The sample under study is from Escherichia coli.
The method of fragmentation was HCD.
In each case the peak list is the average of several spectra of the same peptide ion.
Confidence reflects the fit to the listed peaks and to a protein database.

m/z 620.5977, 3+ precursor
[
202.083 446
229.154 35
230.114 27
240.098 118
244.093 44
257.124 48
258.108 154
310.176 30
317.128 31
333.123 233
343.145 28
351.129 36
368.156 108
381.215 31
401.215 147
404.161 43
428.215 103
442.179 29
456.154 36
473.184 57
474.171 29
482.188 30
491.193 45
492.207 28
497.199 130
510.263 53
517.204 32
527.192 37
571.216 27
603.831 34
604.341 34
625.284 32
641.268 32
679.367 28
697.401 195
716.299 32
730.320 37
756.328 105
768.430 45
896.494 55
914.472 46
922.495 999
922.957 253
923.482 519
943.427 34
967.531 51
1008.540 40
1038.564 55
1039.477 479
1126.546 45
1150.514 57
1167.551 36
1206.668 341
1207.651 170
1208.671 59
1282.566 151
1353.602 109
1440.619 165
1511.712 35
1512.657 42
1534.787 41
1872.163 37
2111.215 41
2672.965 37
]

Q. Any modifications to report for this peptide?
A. Yes. Reportable: oxidation on M3.

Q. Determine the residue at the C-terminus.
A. Lysine [K].

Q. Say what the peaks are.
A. [(310.176, "y2"), (381.215, "y3"), (510.263, "y4"), (625.284, "y5"), (756.328, "y6"), (1039.477, "y9"), (1167.551, "y10"), (1282.566, "y11"), (1353.602, "y12"), (1440.619, "y13"), (202.083, "b2"), (1150.514, "y10-NH3"), (230.114, "int(ASA)"), (333.123, "int(NM(ox)A)")]

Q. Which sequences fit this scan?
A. SNM(ox)ASADQPSVMDEAYK
Certainty: very likely

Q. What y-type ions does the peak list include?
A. y2, y3, y4, y5, y6, y9, y10, y11, y12 and y13.